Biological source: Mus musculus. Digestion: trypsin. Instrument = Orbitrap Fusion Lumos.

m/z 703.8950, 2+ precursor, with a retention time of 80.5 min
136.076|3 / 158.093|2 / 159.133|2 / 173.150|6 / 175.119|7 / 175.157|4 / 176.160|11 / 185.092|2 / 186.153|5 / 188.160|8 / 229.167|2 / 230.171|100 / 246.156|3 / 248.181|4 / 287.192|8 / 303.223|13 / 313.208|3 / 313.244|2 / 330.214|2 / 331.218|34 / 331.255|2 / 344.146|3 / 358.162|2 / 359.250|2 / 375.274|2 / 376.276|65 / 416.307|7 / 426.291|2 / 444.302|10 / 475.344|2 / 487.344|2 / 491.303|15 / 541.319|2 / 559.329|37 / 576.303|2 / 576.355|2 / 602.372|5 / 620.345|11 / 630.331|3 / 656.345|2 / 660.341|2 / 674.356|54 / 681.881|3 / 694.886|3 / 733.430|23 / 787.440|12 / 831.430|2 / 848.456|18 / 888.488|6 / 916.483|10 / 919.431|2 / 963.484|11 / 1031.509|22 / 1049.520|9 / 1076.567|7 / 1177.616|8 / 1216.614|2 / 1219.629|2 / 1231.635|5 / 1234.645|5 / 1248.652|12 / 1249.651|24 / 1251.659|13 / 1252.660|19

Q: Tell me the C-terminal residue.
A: K (lysine).

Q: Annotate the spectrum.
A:
m/z 230.17: whole tag
m/z 376.28: y1+
m/z 674.36: b4+
m/z 559.33: b3+
m/z 331.22: b1+
m/z 733.43: y4+
m/z 1031.51: b7+
m/z 848.46: y5+
m/z 491.30: y2+
m/z 303.22: a1+
m/z 787.44: b5+
m/z 963.48: y6+
m/z 620.35: y3+
m/z 916.48: b6+
m/z 444.30: b2+
m/z 1076.57: y7+
m/z 416.31: a2+
m/z 888.49: a6+
m/z 344.15: internal-IDD
m/z 694.89: precursor-H2O++
m/z 358.16: internal-DLE
m/z 656.35: b4-H2O+
m/z 359.25: y1-NH3+
m/z 426.29: b2-H2O+
m/z 831.43: y5-NH3+
m/z 541.32: b3-H2O+

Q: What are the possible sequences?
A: {"[+229.1629]-TIDDLEDK[+229.1629]": "confident"}